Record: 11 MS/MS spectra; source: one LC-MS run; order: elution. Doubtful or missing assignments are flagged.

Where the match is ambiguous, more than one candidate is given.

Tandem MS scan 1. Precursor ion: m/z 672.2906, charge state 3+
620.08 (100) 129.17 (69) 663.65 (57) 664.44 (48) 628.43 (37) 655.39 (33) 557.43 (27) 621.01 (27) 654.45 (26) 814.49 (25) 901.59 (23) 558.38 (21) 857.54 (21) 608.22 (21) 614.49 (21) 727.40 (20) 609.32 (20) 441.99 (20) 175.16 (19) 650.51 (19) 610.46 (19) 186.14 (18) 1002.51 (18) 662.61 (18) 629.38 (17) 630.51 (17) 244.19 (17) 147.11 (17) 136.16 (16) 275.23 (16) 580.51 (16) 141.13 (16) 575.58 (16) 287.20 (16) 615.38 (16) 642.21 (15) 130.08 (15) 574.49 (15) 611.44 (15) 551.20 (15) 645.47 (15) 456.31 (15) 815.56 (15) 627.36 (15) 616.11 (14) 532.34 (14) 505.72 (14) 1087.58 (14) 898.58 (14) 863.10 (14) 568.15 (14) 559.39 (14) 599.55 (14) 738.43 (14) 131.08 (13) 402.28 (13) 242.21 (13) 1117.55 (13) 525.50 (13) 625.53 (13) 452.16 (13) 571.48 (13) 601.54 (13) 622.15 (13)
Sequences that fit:
  [Carbamidomethyl]-TKC[Carbamidomethyl]AGYC[Carbamidomethyl]DTSSVATHGDK 65%
What each peak is:
* 129.17 = y1-H2O
* 136.16 = immonium Y
* 147.11 = y1
* 244.19 = y2-H2O
* 287.20 = b2
* 456.31 = y4
* 557.43 = y5
* 601.54 = b10 2+
* 620.08 = y17 3+
* 628.43 = y6
* 629.38 = y6 13C
* 727.40 = y7
* 738.43 = b6
* 814.49 = y8
* 815.56 = y8 13C
* 898.58 = b7
* 901.59 = y9
* 1002.51 = y10
* 1117.55 = y11

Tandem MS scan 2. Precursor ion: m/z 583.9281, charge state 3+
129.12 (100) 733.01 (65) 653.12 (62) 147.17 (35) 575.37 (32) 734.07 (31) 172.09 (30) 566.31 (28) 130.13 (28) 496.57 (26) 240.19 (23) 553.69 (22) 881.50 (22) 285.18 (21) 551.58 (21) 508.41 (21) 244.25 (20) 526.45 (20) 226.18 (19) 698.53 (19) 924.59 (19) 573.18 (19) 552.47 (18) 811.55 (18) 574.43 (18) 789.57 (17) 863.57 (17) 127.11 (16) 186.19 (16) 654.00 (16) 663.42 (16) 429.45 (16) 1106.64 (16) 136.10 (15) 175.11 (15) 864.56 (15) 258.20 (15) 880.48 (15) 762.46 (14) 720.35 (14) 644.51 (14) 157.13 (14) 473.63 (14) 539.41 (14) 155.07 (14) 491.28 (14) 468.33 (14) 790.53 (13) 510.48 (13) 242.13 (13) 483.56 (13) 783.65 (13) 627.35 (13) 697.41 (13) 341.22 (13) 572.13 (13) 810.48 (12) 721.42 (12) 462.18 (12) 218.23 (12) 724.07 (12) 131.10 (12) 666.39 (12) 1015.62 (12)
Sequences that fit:
  GNLC[Carbamidomethyl]C[Carbamidomethyl]EATEREPNAK selected as M+1 99%
Monoisotopic mass: 1747.7618 Da
What each peak is:
* 129.12 = y1-H2O
* 147.17 = y1
* 155.07 = b2-NH3
* 172.09 = b2
* 218.23 = y2
* 285.18 = b3
* 429.45 = y4
* 508.41 = y9 2+
* 573.18 = y10 2+
* 653.12 = y11 2+
* 697.41 = y6-NH3
* 733.01 = y12 2+
* 789.57 = y13 2+
* 1015.62 = y9

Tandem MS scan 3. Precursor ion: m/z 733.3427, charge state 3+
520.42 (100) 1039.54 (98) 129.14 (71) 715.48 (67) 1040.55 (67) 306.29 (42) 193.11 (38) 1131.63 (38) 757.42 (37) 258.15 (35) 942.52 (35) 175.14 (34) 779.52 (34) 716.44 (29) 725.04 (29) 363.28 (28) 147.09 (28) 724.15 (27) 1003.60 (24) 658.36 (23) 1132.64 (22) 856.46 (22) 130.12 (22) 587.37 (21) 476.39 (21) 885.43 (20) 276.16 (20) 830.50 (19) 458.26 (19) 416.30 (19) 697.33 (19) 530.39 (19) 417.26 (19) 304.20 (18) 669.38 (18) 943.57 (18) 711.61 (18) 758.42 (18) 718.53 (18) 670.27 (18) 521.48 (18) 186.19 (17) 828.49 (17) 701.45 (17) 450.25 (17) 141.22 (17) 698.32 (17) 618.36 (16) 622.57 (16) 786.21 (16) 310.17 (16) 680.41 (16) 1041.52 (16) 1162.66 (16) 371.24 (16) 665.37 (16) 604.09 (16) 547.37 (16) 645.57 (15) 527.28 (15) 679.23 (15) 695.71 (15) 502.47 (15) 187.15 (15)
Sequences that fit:
  KNNEDGVVSSQPGGYNTSTSR selected as M+1 99%
Monoisotopic mass: 2196.0043 Da
What each peak is:
* 175.14 = y1
* 276.16 = y5 2+
* 363.28 = y3
* 450.25 = y4
* 458.26 = a4
* 520.42 = y10 2+
* 658.36 = b6
* 665.37 = y6
* 757.42 = b7
* 758.42 = b7 13C
* 828.49 = y7
* 856.46 = b8 or y17 2+
* 885.43 = y8
* 942.52 = y9
* 1039.54 = y10
* 1040.55 = y10 13C

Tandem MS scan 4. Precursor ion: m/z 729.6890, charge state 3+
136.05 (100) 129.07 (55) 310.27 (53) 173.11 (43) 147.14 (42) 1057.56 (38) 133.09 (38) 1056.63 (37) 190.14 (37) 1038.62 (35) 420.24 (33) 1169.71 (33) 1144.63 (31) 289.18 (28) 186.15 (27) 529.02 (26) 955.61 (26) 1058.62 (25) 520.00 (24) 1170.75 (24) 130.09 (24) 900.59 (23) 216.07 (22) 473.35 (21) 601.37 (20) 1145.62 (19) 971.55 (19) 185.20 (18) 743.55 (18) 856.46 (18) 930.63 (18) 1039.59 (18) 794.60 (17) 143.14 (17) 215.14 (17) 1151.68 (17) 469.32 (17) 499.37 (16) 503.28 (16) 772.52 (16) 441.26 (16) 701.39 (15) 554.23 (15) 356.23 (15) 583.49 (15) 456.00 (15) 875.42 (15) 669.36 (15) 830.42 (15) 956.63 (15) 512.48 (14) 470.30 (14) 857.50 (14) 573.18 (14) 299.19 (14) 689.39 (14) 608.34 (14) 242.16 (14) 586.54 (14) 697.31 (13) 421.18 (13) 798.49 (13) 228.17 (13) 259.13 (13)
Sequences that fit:
  ANANQGFGIAVSGGLDNPH[Carbamidomethyl]YK 40%
What each peak is:
* 129.07 = y1-H2O or b3 2+
* 136.05 = immonium Y
* 147.14 = y1
* 186.15 = b2
* 310.27 = y2
* 499.37 = b5
* 601.37 = y4
* 830.42 = y6
* 856.46 = b9-NH3
* 930.63 = b19-H2O 2+
* 1057.56 = y9
* 1144.63 = y10
* 1145.62 = y10 13C

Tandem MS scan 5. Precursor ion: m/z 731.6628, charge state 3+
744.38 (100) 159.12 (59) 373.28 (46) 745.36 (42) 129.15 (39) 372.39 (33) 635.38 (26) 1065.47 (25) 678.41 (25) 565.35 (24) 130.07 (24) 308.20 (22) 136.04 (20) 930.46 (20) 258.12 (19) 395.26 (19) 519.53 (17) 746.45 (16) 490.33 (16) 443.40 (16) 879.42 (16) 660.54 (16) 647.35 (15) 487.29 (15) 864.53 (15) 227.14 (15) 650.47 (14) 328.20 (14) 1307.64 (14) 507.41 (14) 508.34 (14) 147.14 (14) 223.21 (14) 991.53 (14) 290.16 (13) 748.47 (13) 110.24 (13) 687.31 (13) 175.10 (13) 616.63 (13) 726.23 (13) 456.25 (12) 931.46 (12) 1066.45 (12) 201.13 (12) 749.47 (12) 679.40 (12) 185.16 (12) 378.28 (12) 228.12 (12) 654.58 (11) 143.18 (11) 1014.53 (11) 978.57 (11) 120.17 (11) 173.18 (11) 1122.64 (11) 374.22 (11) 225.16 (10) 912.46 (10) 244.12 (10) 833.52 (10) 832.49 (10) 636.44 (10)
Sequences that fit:
  DDDDRDFWIEHIKEC[Carbamidomethyl]AK selected as M+1 99%
Monoisotopic mass: 2190.9640 Da
What each peak is:
* 110.24 = immonium H
* 120.17 = immonium F
* 129.15 = y1-H2O
* 147.14 = y1
* 159.12 = immonium W
* 201.13 = y2-NH3
* 328.20 = b3-H2O
* 378.28 = y3
* 490.33 = y4-NH3
* 507.41 = y4
* 616.63 = y14 3+
* 635.38 = y5
* 636.44 = y5 13C
* 654.58 = b10 2+
* 748.47 = y6
* 879.42 = b7
* 1014.53 = y8
* 1065.47 = b8
* 1066.45 = b8 13C
* 1307.64 = b10

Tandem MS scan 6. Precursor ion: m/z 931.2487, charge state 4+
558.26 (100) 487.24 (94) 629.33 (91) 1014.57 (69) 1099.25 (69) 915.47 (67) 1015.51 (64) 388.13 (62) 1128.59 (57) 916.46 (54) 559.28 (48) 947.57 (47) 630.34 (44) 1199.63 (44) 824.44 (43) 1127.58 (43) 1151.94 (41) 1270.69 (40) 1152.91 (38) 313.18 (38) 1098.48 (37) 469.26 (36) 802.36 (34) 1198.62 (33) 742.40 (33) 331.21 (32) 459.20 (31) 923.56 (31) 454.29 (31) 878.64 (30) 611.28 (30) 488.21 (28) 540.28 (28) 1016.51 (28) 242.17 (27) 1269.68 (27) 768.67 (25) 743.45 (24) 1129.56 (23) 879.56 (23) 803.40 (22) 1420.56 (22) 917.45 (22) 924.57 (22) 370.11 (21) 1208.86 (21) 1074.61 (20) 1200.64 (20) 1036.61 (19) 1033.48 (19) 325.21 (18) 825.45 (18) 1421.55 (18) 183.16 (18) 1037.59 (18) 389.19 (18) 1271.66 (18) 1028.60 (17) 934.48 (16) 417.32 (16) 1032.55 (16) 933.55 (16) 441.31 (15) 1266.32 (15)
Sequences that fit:
  ASTAVPLNEPLVDLPGKGAVQEPQHVQVTTLDNGVK 55%
What each peak is:
* 242.17 = b3-H2O
* 313.18 = b4-H2O
* 331.21 = b4
* 417.32 = y4
* 947.57 = y27 3+
* 1028.60 = y29 3+
* 1074.61 = y10
* 1098.48 = y31 3+
* 1151.94 = y22 2+

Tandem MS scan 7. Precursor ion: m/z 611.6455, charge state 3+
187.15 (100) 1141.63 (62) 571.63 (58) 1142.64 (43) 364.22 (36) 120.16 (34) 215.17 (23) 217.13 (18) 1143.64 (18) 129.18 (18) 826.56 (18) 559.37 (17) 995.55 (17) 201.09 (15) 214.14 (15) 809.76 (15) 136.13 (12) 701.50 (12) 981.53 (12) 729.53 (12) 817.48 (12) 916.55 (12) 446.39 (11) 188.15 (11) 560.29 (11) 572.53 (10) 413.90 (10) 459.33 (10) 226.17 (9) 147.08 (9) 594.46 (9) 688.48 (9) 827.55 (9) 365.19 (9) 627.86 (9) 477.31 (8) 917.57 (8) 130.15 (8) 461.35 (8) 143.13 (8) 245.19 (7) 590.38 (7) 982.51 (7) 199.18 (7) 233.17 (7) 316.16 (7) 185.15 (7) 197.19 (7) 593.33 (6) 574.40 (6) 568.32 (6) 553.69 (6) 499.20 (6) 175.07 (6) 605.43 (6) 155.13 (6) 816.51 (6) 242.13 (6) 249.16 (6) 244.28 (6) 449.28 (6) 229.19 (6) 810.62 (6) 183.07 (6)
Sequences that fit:
  LSSMGDQTDAPGIIASLR selected as M+1 90%
Monoisotopic mass: 1830.9146 Da
What each peak is:
* 175.07 = y1
* 183.07 = b2-H2O
* 201.09 = b2
* 413.90 = y8 2+
* 446.39 = y4
* 449.28 = y9 2+
* 459.33 = b9-H2O 2+
* 559.37 = y5
* 571.63 = b12-H2O 2+
* 605.43 = precursor-H2O 3+
* 729.53 = y7
* 816.51 = y16 2+
* 826.56 = y8
* 827.55 = y8 13C
* 995.55 = y10-NH3

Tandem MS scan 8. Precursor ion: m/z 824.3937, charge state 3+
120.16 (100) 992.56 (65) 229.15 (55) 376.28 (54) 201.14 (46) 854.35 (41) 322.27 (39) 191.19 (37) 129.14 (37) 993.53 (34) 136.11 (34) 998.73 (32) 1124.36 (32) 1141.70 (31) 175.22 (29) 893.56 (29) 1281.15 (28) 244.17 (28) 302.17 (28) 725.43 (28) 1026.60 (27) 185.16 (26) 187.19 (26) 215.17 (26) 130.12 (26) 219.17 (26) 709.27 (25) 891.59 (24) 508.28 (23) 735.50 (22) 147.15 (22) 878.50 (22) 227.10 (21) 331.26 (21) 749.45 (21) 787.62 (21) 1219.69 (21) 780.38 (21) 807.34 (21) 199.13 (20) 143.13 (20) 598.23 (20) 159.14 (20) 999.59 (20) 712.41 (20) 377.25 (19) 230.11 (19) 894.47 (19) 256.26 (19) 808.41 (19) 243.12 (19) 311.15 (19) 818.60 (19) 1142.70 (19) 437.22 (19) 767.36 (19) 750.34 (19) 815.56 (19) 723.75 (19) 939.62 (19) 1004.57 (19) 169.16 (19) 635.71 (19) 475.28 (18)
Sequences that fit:
  DLFVPASSAC[Carbamidomethyl]TSEINEQLADFR selected as M+1 99%
Monoisotopic mass: 2469.1482 Da
What each peak is:
* 120.16 = immonium F
* 175.22 = y1
* 201.14 = a2
* 219.17 = y3 2+
* 229.15 = b2
* 322.27 = y2
* 376.28 = b3
* 377.25 = b3 13C
* 437.22 = y3
* 475.28 = b4
* 508.28 = y4
* 749.45 = y6
* 878.50 = y7
* 992.56 = y8
* 993.53 = y8 13C
* 998.73 = y18 2+

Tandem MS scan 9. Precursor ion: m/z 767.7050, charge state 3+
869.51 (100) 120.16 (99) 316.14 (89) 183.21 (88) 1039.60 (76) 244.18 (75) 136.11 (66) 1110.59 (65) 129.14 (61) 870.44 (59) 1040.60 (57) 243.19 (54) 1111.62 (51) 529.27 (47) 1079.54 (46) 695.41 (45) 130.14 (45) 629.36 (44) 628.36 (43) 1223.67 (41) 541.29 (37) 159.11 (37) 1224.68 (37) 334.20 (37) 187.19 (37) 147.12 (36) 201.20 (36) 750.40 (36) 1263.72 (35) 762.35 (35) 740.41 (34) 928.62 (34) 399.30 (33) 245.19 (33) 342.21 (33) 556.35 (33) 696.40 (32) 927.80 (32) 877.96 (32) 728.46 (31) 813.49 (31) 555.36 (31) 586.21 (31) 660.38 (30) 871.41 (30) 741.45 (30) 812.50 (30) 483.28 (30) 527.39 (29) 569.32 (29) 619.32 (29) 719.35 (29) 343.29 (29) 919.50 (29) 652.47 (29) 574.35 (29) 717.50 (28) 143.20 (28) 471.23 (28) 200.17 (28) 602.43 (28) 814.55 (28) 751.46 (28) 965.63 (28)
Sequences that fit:
  Q[Deamidated]GM[Oxidation]LGDC[Carbamidomethyl]WLLAGIGALTQHDK 99%
Monoisotopic mass: 2300.0929 Da
What each peak is:
* 129.14 = y1-H2O
* 147.12 = y1
* 159.11 = immonium W
* 187.19 = b2
* 200.17 = y3 2+
* 316.14 = b3-H2O
* 334.20 = b3
* 399.30 = y3
* 527.39 = y4
* 619.32 = b6
* 628.36 = y5
* 660.38 = b12 2+
* 741.45 = y6
* 812.50 = y7
* 869.51 = y8
* 870.44 = y8 13C
* 965.63 = y9-NH3
* 1039.60 = y10
* 1040.60 = y10 13C
* 1110.59 = y11
* 1111.62 = y11 13C
* 1223.67 = y12
* 1224.68 = y12 13C

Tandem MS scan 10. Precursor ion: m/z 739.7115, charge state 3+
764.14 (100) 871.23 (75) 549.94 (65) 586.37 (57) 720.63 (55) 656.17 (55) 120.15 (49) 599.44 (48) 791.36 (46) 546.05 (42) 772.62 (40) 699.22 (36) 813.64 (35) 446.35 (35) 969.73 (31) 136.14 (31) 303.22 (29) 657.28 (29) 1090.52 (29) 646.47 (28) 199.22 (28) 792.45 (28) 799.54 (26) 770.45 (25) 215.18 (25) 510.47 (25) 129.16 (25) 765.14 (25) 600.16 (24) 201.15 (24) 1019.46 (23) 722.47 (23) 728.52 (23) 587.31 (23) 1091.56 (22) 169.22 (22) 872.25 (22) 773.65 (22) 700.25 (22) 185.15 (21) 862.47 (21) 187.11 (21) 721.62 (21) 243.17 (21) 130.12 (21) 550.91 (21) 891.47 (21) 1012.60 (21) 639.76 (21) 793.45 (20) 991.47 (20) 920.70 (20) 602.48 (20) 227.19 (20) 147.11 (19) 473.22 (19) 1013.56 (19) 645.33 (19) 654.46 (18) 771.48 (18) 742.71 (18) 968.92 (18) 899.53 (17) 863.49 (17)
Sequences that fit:
  HYTENFVQAILEAIPADQR selected as M+2 99%
Monoisotopic mass: 2214.1069 Da
What each peak is:
* 120.15 = immonium F
* 136.14 = immonium Y
* 303.22 = y2
* 446.35 = b7 2+
* 510.47 = b8 2+
* 546.05 = b9 2+
* 586.37 = y5
* 587.31 = y5 13C
* 602.48 = b10 2+
* 645.33 = b5
* 699.22 = y6
* 700.25 = y6 13C
* 770.45 = y7
* 891.47 = b7
* 899.53 = y8
* 991.47 = a8
* 1012.60 = y9
* 1019.46 = b8
* 1090.52 = b9
* 1091.56 = b9 13C

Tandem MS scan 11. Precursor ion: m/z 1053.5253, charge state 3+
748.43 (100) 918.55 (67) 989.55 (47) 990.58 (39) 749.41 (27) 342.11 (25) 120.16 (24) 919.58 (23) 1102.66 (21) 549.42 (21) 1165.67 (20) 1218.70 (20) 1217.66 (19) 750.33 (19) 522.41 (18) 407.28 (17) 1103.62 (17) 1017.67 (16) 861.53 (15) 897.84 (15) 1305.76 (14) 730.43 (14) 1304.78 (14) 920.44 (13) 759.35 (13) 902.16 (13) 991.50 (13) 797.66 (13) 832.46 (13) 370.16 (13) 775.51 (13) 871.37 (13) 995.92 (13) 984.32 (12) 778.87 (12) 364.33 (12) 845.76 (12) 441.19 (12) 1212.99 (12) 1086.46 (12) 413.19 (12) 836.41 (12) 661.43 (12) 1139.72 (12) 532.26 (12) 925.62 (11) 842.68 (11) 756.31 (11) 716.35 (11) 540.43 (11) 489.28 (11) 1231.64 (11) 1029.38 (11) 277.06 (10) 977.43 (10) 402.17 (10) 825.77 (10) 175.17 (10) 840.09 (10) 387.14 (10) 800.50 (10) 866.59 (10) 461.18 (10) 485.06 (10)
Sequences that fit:
  FSSNLNEENTKLSFELSDLAGLPEDFIK selected as M+1 85%
Monoisotopic mass: 3156.5503 Da
What each peak is:
* 120.16 = immonium F
* 407.28 = y3
* 522.41 = y4
* 532.26 = b5-NH3
* 549.42 = b5
* 730.43 = y6-H2O
* 748.43 = y6
* 749.41 = y6 13C
* 797.66 = b14-H2O 2+
* 861.53 = y7
* 918.55 = y8
* 919.58 = y8 13C
* 989.55 = y9
* 1102.66 = y10
* 1103.62 = y10 13C
* 1217.66 = y11
* 1304.78 = y12

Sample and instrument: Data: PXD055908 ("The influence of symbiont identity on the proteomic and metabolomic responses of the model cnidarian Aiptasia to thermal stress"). Organism: Exaiptasia diaphana. Sample details: material: host tissue fraction (symbionts removed). Digestion of the proteins employed trypsin. Data were collected with HCD fragmentation on Orbitrap Fusion Lumos. Low-resolution MS/MS; allow 0.5 m/z on fragment masses.